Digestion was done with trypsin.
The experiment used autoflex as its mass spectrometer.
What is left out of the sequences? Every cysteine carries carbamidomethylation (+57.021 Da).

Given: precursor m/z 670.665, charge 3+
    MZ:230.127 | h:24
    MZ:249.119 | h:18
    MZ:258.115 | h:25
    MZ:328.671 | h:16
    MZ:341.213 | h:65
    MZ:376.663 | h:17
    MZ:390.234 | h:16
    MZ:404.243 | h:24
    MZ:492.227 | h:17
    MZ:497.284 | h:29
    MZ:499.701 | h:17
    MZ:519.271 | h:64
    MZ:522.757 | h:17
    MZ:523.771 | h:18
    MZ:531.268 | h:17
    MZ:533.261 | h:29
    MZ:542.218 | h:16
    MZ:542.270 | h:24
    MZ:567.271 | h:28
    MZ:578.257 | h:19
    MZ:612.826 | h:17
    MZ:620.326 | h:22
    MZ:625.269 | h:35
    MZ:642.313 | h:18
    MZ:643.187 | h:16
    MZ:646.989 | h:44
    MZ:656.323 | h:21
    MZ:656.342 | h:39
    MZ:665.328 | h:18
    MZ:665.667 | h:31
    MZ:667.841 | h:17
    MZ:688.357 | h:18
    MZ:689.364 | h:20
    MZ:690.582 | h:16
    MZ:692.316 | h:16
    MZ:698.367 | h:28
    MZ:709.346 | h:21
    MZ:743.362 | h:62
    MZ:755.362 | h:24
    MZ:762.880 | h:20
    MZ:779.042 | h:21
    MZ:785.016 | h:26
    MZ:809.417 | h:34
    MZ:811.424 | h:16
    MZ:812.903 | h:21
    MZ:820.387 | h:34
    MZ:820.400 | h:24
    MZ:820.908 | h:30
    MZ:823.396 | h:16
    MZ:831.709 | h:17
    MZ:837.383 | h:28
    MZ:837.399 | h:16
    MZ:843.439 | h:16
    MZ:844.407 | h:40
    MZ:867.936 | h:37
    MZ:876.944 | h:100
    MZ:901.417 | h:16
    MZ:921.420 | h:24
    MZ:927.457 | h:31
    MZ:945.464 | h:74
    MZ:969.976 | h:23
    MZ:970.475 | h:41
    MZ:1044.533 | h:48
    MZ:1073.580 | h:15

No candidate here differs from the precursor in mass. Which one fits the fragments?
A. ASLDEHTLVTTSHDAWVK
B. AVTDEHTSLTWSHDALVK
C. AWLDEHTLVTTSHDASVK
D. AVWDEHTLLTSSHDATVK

Answer: C
The matched b and y ions number 2 for A, 1 for B, 13 for C and 3 for D.

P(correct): 99%
Peak annotations:
m/z 230.127: a2
m/z 328.671: y6^2
m/z 404.243: y4
m/z 519.271: y5
m/z 646.989: y17^3
m/z 656.342: y6
m/z 689.364: y13-H2O^2
m/z 698.367: y13^2
m/z 743.362: y7
m/z 762.880: y14^2
m/z 820.400: y15^2
m/z 820.908: y15^2 iso1
m/z 844.407: y8
m/z 867.936: y16-H2O^2
m/z 876.944: y16^2
m/z 927.457: y9-H2O
m/z 945.464: y9
m/z 969.976: y17^2
m/z 970.475: y17^2 iso1
m/z 1044.533: y10